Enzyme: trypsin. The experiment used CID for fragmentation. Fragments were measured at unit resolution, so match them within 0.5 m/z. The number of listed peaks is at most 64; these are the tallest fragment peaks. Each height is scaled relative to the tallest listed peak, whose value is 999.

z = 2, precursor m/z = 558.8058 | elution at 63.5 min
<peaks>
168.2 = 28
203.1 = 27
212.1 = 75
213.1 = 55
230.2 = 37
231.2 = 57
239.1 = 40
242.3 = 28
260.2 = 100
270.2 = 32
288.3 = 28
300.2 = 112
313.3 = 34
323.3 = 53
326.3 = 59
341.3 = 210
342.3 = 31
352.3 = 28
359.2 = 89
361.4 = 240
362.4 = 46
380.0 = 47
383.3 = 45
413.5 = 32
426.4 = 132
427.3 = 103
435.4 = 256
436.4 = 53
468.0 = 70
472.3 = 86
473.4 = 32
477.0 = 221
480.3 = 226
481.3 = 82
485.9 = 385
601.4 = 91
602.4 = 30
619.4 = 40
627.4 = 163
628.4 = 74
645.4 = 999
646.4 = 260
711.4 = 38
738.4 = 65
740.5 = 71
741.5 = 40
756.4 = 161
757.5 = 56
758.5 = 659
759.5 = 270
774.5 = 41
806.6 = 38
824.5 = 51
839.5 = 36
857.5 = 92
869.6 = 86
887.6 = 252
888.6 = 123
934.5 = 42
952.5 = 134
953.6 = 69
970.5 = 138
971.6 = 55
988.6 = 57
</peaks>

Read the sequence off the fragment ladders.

Neutral precursor mass: 1115.597 Da, from m/z 558.8058 at charge 2+.

y ladder (C-terminus first), start = water + proton (19.018):
y2 260.2: +241.2 = a gap that could be K/Q + L/I
y3 361.4: +101.2 = T
y5 645.4: +284.0 = a gap that could be F + H, or H + M(+15.99), or K/Q + R
y6 758.5: +113.1 = L/I
y7 887.6: +129.1 = E
y8 988.6: +101.0 = T
MH+ minus the last y ion: 128.0 = a gap that could be K/Q, or A + G

b ladder, read from the N-terminal end, beginning with a proton (1.007):
b(n) 230.2: +229.2 = a gap that could be D + N, or K/Q + T
b(n) 359.2: +129.0 = E
b(n) 472.3: +113.1 = L/I
b(n) 619.4: +147.1 = F
b(n) 756.4: +137.0 = H
b(n) 857.5: +101.1 = T
b(n) 970.5: +113.0 = L/I
Subtracting water and the last b ion from MH+: 128.1 = K/Q

That gives <128.0>TELFHTL(K/Q); these steps do not settle the rest. Mass does not tell L from I, so L stands for either.

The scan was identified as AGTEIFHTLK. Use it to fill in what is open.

Gap 128.0 -> AG (128.059)
Its calculated mass is 1115.598 Da, and the precursor gives 1115.597.

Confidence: near certain
Marked peaks:
212.1 b3-H2O
230.2 b3
242.3 y2-H2O
260.2 y2
323.3 y5(2+)
341.3 b4-H2O
359.2 b4
361.4 y3
362.4 y3 M+1
435.4 y7-H2O(2+)
472.3 b5
473.4 b5 M+1
480.3 y4-H2O
485.9 b9(2+) or y8-H2O(2+)
601.4 b6-H2O
602.4 b6-H2O M+1
619.4 b6
627.4 y5-H2O
645.4 y5
646.4 y5 M+1
738.4 b7-H2O
740.5 y6-H2O
756.4 b7
757.5 b7 M+1
758.5 y6
759.5 y6 M+1
839.5 b8-H2O
857.5 b8
869.6 y7-H2O
887.6 y7
888.6 y7 M+1
952.5 b9-H2O
953.6 b9-H2O M+1
970.5 b9
988.6 y8